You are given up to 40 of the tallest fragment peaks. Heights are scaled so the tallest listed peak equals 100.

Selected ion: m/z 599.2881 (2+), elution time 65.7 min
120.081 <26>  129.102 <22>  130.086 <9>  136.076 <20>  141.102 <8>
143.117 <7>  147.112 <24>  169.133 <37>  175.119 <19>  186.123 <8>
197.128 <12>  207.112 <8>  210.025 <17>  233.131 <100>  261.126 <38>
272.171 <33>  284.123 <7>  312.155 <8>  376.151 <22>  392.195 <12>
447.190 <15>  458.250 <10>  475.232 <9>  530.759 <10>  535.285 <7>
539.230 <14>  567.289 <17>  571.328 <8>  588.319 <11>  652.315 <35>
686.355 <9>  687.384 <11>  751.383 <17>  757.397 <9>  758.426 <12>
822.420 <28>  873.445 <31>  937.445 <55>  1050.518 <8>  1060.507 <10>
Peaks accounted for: y1 +K (147.112), y3 +NM (392.195), y4 +M[Oxidation] (539.230), y5 +L (652.315), y6 +V (751.383), y7 +A (822.420), y8 +D (937.445), b2 +M[Oxidation]L (261.126), b3 +D (376.151), b4 +A (447.190), y1-H2O (129.102), y1-NH3 (130.086), y4-CH4SO (475.232), y5-CH4SO (588.319), y6-CH4SO (687.384), y7-CH4SO (758.426), y8-CH4SO (873.445), b2-CH4SO (197.128), b3-CH4SO (312.155), a2 (233.131), precursor-CH4SO^2 (567.289)
Shortlist:
* M[Oxidation]LDAVLM[Oxidation]NMK [fairly confident]
Modifications: oxidation on M1 and oxidation on M7
Calculated mass: 1196.5603 Da
Precursor error: +1.1 ppm
Intensity explained: 66%
Cleavages seen: 7 of 9

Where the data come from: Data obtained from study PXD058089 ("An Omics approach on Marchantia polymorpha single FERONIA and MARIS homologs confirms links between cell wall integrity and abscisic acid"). Organism of origin: Marchantia polymorpha. Proteins were proteolysed with trypsin. Fragmentation by HCD; spectra measured on Q Exactive Plus.